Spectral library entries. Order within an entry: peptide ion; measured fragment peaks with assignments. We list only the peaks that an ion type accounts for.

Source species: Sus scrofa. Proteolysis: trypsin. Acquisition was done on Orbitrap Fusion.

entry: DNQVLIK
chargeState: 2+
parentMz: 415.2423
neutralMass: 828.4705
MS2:
129.102 | 100 "y1-H2O+"
147.112 | 73 "y1+"
130.086 | 42 "y1-NH3+"
406.736 | 30 "precursor-NH3++"
260.197 | 21 "y2+"
373.281 | 17 "y3+"
88.039 | 10 "a1+"
101.071 | 9 "immonium Q"
472.351 | 7 "y4+"
230.077 | 7 "b2+"
212.066 | 7 "b2-H2O+"
583.381 | 7 "y5-NH3+"
457.208 | 7 "b4+"
600.413 | 7 "y5+"
358.134 | 6 "b3+"
242.185 | 6 "y2-H2O+"
//
P(correct): 0.95